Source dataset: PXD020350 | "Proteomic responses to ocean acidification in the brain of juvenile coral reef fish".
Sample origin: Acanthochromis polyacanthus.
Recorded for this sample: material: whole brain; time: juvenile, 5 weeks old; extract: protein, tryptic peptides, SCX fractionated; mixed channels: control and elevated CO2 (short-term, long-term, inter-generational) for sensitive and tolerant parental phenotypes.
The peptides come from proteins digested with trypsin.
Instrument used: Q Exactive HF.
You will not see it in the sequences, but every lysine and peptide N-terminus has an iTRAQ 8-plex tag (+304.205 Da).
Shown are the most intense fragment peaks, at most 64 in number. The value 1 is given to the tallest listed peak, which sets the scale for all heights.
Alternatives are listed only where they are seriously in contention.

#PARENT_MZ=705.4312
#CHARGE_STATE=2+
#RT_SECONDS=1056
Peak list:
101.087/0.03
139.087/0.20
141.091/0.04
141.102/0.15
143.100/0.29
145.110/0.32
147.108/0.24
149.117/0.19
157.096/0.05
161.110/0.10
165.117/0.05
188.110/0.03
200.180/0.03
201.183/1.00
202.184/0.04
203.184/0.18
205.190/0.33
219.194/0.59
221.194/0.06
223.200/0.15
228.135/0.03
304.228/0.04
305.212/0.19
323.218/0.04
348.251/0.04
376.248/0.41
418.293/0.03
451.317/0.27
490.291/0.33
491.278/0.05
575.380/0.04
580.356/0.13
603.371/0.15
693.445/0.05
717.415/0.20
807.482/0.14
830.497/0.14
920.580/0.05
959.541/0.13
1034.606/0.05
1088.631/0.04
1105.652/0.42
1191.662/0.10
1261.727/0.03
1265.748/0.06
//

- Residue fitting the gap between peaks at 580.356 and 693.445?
  A difference of 113.089 is observed; it matches leucine or isoleucine (L/I), residue mass 113.084.

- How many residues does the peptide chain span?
  Peptide length = 7 residues.

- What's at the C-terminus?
  Lysine, i.e. K.

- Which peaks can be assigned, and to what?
  451.317 [y(1)+], 580.356 [y(2)+], 693.445 [y(3)+], 807.482 [y(4)+], 1034.606 [y(6)+], 376.248 [b(1)+], 490.291 [b(2)+], 603.371 [b(3)+], 717.415 [b(4)+], 830.497 [b(5)+], 959.541 [b(6)+], 348.251 [a(1)+], 575.380 [a(3)+], 305.212 [tag ion]

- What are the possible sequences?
  ANINIEK
Probability correct: 99%

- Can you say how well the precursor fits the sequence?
  m/z calculated: 705.4322. Resulting error: -1.5 ppm.

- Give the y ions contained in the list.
  y1, y2, y3, y4 and y6.

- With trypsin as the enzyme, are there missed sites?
  No, none.